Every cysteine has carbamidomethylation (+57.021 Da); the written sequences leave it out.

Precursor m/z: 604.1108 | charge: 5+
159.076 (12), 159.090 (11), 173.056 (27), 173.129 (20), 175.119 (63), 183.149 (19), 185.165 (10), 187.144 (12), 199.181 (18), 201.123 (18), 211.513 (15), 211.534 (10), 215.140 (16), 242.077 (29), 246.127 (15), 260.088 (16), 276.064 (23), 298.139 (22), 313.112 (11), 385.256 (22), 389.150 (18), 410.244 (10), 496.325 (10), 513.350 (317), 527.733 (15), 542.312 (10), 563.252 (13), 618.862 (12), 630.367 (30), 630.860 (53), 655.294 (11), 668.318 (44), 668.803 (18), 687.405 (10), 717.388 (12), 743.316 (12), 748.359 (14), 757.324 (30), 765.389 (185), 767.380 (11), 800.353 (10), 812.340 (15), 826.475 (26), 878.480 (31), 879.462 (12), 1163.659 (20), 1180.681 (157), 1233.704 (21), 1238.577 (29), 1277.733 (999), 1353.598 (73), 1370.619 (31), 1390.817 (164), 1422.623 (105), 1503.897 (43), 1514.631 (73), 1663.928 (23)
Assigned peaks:
- y1 +R, 175.119
- y3 +PL, 385.256
- y4 +K, 513.350
- y7 +PTD, 826.475
- y9 2+ +TR, 542.312
- y10 +P, 1180.681
- y11 +P, 1277.733
- y12 +L, 1390.817
- y13 +I, 1503.897
- y14 +C, 1663.928
- b2 +DG, 173.056
- b3 +S, 260.088
- b13, 1238.577
- y4-NH3, 496.325
- y10-NH3, 1163.659
- y11-H2O 2+, 630.367
- y11-NH3 2+, 630.860
- y12-NH3 2+, 687.405
- b3-H2O, 242.077
- b4-H2O, 313.112
- int SA, 159.076
- int TL-CO, 187.144
- int TL, 215.140
- int DC, 276.064
- int LDC, 389.150
Top hit: DGSASGTTLLEALDCILPPTRPTDKPLR, carrying a sodium ion in place of a proton (+21.982 Da) at an undetermined site - 40%; else something unlisted - 60%
Measured neutral mass: 3015.518 Da

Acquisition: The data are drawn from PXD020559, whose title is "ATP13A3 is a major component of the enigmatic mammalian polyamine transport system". Sample source (organism): Cricetulus griseus. The study asks why mutant Chinese hamster ovary cells (CHO-MG) take up less polyamine and resist the polyamine synthesis inhibitor MGBG. Label-free membrane proteomics compared four biological replicates each of wild-type CHO and CHO-MG cells, alongside genome sequencing and knockdown or complementation of ATP13A3. The protease here was trypsin. Spectra were acquired on Q Exactive HF. The peak lists were processed by MaxQuant, which moves fragments of known charge to their 1+ m/z.